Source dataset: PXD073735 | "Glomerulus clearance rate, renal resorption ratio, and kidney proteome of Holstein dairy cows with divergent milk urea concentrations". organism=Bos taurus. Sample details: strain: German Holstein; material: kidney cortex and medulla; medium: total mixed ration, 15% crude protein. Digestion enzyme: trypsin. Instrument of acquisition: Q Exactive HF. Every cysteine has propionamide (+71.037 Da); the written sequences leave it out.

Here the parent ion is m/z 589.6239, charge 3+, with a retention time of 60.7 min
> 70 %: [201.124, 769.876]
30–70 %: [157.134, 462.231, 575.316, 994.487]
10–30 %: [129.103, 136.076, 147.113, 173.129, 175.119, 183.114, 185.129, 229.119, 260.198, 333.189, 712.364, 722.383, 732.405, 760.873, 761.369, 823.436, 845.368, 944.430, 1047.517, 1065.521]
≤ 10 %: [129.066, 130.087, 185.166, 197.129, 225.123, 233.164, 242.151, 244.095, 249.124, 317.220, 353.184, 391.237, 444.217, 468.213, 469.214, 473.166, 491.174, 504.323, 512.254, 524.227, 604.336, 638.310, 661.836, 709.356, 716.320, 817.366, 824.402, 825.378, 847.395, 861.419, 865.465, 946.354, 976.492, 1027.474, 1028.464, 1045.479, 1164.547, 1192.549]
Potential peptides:
* DLDTDREVTFLEASR 0.99
PTMs: none
Monoisotopic mass: 1765.8483 Da
Mass error: +0.9 ppm
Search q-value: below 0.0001
Protein: Ras-related protein Rab-4A (RAB4A, Q2TBH7)
Location: 129-143
Taxon: Bos taurus
Neutral mass: 1765.850 Da
Order taken from the database: D1-L2, D5-R6, A13-S14
Ion assignments: a2 201.124, y13^2 769.876, y4 462.231, y5 575.316, y6 722.383, b2 229.119, y3 333.189, y12^2 712.364, y7 823.436, y13-NH3^2 761.369, y1 175.119, b7 845.368, b8 944.430, y13-H2O^2 760.873, b9 1045.479, b9-H2O 1027.474, b10 1192.549, a10 1164.547, y4-H2O 444.217, y6-NH3^2 353.184, b6 716.320, b9-NH3 1028.464, int. TF 249.124, y11^2 661.836, a7 817.366